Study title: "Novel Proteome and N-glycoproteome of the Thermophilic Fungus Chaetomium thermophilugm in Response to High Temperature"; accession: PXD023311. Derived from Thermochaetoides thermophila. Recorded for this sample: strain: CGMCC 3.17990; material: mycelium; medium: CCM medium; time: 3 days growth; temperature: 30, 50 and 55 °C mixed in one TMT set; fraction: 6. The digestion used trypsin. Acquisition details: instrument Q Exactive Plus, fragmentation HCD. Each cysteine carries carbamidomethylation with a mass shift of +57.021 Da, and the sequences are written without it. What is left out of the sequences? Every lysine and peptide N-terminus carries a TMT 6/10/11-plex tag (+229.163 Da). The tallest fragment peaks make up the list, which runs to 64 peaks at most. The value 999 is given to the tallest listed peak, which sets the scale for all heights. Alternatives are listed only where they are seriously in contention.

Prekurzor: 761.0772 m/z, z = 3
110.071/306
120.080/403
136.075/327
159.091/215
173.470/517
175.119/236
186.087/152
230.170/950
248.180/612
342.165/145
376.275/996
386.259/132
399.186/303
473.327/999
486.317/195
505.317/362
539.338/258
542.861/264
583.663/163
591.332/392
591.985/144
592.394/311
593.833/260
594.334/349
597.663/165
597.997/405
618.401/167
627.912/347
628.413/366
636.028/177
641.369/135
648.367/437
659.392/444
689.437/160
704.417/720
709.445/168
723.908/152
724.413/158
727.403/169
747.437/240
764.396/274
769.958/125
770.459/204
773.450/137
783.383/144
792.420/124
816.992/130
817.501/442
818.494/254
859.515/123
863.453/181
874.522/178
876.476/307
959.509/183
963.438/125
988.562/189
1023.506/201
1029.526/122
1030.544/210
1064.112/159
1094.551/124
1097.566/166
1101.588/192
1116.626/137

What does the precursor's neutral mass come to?
In daltons, 2280.210, from (m/z − 1.00728) × 3.

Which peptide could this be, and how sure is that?
DFVILGGGQAAM[+15.9949]EVTTTAVR - 90%

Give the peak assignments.
120.08: immonium F, 175.12: y1, 230.17: whole tag, 591.33: b3, 648.37: y6, 704.42: b4, 747.44: y7, 817.50: b5, 874.52: b6, 876.48: y8, 959.51: y9-CH4SO, 988.56: b8, 1023.51: y9, 1094.55: y10, 1101.59: y11-CH4SO, 1116.63: b9

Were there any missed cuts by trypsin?
No missed sites.

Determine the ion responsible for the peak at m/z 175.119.
The m/z 175.119 peak is y1, meaning the last residue (R), charge 1+.